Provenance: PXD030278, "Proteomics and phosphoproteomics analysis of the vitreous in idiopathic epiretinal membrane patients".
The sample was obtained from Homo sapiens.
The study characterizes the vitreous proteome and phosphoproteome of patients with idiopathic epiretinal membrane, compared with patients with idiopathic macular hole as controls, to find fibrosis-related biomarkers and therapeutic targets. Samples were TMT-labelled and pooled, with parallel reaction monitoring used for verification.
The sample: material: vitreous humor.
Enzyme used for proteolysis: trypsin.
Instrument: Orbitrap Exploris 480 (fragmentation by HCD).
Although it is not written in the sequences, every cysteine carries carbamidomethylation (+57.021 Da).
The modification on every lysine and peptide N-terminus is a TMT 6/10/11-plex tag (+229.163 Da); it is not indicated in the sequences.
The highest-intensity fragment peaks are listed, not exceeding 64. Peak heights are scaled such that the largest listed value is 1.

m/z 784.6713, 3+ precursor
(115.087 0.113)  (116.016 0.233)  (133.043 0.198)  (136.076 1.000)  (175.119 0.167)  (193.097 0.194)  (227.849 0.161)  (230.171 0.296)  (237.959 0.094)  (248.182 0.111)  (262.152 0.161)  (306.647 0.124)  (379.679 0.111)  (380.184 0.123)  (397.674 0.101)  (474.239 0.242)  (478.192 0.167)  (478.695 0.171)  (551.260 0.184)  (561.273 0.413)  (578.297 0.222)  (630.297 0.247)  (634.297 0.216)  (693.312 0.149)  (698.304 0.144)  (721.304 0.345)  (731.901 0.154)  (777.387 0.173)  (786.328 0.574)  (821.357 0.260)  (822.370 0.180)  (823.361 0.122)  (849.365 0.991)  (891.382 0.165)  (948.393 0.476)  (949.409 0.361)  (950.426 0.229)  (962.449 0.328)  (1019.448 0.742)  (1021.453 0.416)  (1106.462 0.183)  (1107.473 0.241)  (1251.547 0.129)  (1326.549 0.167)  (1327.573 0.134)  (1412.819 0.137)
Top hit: EDSCQLGYSAGPCM(+15.99)GMTSR
Confidence in the match: highly likely
Not ruled out: EDSCQLGYSAGPCMGM(+15.99)TSR (less likely)
Mods: oxidation on M14 | Elemental formula: C90[13C]4H151N26[15N]O35S4 | Precursor error: +2.9 ppm | Matched intensity: 52% | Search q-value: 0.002 | Protein match: Protein AMBP (AMBP, P02760) | Position in protein: 228-246 | Protein's organism: Homo sapiens | Observed mass: 2350.992 Da | Stretches of unproven order: E1-D2, G7-G11, P12-C13, G15-T17
Peak annotations for the leading candidate: 133.04 [imm(C(cam))], 136.08 [imm(Y)], 175.12 [y1+], 230.17 [intact tag], 262.15 [y2+], 474.24 [b2+], 478.19 [y8++], 478.70 [y8++ M+1], 551.26 [y5+], 561.27 [b3+], 634.30 [y6-CH4SO+], 693.31 [a4+], 698.30 [y6+], 721.30 [b4+], 849.37 [b5+], 891.38 [y8-CH4SO+], 962.45 [b6+], 1019.45 [y10-CH4SO+], 1251.55 [b9-H2O+]